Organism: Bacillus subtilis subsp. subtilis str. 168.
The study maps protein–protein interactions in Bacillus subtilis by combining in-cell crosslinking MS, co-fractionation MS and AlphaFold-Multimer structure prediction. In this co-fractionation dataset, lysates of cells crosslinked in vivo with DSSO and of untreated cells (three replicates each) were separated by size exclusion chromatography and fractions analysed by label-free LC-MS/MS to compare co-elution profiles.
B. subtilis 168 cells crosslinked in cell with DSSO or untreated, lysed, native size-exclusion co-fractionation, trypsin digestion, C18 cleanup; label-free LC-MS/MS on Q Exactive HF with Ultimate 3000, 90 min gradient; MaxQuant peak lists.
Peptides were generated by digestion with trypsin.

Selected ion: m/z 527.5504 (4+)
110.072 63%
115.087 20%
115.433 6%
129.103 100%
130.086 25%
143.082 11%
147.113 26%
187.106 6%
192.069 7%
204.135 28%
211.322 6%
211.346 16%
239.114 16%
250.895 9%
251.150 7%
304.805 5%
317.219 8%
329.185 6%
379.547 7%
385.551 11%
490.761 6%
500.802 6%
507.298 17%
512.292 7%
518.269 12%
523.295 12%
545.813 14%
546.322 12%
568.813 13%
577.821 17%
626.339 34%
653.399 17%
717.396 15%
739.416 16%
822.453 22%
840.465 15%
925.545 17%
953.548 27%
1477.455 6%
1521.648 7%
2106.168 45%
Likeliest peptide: AANRVNITIHTAKPGM(ox)VIGK (confidence 0.98)
Modified residues: oxidation on M16
Precursor mass error: -0.3 ppm
Share of listed intensity explained: 74%
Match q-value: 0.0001
Source protein: Small ribosomal subunit protein uS3 (rpsC, P21465)
Measured neutral mass: 2106.172 Da
What each peak is: y1-H2O at 129.103; Imm-H at 110.072; b6 at 626.339; y2 at 204.135; b9 at 953.548; y1 at 147.113; y1-NH3 at 130.086; b8-H2O at 822.453; a2 at 115.087; y7-CH4SO at 653.399; y11 2+ at 577.821; b7 at 739.416; b3-H2O at 239.114; y7 at 717.396; b8 at 840.465; b10 2+ at 545.813; y11-H2O 2+ at 568.813; precursor-NH3 4+ at 523.295; b2 at 143.082; y11 3+ at 385.551; y3 at 317.219; b5 at 512.292; IH internal at 251.150; NIT internal at 329.185; y2-NH3 at 187.106